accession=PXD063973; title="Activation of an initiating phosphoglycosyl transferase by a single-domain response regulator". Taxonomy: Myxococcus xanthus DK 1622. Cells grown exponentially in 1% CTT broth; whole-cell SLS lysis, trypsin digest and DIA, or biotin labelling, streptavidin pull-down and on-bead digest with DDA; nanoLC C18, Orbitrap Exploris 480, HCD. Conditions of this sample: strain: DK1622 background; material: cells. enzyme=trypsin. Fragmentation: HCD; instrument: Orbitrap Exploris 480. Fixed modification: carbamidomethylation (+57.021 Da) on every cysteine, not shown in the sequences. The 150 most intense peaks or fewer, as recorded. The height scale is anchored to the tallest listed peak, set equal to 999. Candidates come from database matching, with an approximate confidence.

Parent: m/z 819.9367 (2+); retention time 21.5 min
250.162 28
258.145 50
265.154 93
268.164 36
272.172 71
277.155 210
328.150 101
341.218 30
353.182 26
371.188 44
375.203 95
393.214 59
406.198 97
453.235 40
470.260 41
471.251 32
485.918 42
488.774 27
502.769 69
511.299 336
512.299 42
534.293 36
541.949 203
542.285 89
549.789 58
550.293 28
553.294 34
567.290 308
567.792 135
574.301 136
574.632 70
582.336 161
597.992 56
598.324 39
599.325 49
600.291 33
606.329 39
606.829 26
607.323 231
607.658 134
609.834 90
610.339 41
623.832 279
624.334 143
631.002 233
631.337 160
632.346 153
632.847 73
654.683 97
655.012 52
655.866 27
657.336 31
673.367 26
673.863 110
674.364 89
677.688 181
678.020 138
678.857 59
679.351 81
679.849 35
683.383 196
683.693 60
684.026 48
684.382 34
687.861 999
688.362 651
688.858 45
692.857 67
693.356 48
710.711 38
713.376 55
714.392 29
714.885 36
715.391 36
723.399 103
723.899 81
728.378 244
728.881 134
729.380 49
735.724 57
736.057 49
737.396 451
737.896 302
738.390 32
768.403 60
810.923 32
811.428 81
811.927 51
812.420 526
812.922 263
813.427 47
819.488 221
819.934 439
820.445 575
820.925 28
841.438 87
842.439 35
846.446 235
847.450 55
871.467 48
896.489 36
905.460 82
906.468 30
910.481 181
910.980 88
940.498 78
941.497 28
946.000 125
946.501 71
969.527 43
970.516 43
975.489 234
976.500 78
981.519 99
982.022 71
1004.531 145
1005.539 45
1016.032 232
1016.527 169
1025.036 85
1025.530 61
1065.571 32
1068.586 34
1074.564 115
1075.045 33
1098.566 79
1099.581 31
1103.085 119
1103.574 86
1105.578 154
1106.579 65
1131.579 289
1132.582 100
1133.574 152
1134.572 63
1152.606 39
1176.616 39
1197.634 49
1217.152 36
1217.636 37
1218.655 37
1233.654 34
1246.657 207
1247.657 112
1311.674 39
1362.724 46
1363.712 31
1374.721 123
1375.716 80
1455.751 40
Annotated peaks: y2+ +VF = 265.154; y3+ +Q = 393.214; y7+ = 871.467; y9+ +PH = 1105.578; y9++ = 553.294; y11+ +EK = 1362.724; b2+ +YL = 277.155; b3+ +E = 406.198; b4+ +K = 534.293; b6+ +PH = 768.403; b7+ +H = 905.460; b7++ = 453.235; b8+ +V = 1004.531; b8++ = 502.769; b9+ +E = 1133.574; b9++ = 567.290; b10+ +I = 1246.657; b10++ = 623.832; b11+ +Q = 1374.721; b11++ = 687.861; b12++ +V = 737.396; y3-H2O+ = 375.203; b11-H2O++ = 678.857; b11-NH3++ = 679.351; a10+ = 1218.655; precursor-H2O++ = 810.923; precursor-NH3++ = 811.428; precursor++ = 819.934; int. IQV = 341.218; int. VEIQ = 470.260; int. PHHVE = 600.291; int. PHHVEI = 713.376; b9++ isotope = 567.792; b10++ isotope = 624.334; b11-NH3++ isotope = 679.849; b11++ isotope = 688.362; b11++ 2nd isotope = 688.858; b12++ isotope = 737.896; precursor-NH3++ isotope = 811.927; b7+ isotope = 906.468; b8+ isotope = 1005.539; y9+ isotope = 1106.579; b9+ isotope = 1134.572; b10+ isotope = 1247.657; b11+ isotope = 1375.716
Interpretation: YLEKPHHVEIQVF
Confidence: near certain
PTMs: none
Elemental formula: C78H115N19O20
Calculated mass: 1637.8566 Da
Error: +1.4 ppm
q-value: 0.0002
Species: Myxococcus xanthus
Neutral mass: 1637.859 Da
Peptide ends: one end was not made by the enzyme
Order taken from the database: Y1-L2, P5-H6